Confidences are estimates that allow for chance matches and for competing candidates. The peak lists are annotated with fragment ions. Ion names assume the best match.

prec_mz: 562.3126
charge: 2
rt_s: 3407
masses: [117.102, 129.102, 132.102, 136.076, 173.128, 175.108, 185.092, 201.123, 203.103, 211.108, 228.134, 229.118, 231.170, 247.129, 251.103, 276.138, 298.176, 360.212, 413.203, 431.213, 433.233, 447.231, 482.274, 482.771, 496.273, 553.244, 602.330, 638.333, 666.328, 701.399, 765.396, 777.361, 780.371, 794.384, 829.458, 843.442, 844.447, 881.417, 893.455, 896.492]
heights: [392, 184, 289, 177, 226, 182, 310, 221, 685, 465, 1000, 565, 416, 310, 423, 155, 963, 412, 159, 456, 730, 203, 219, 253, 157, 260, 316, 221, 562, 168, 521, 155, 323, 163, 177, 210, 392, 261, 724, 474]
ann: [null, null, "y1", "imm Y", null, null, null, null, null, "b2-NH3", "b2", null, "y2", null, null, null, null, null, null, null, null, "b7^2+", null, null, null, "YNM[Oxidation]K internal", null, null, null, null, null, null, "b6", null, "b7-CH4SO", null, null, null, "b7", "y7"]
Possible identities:
1. VQYNM[Oxidation]KIVI (0.99)
Elemental formula: C51H86N12O14S
Calculated mass: 1122.6107 Da
Precursor mass error: -0.1 ppm
Share of listed intensity explained: 31%
Cleavages seen: 4 of 8
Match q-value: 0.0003
Species: Homo sapiens
Order not shown by the fragments: V1-Q2, Y3-K6

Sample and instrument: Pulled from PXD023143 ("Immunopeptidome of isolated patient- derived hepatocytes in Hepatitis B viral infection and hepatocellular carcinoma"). The sample analysed here came from Homo sapiens. Sample details: extract: HLA-I bound peptides (immunoprecipitation). These are peptides measured without any protease digest. MS instrument: Orbitrap Fusion Lumos | fragmentation: HCD.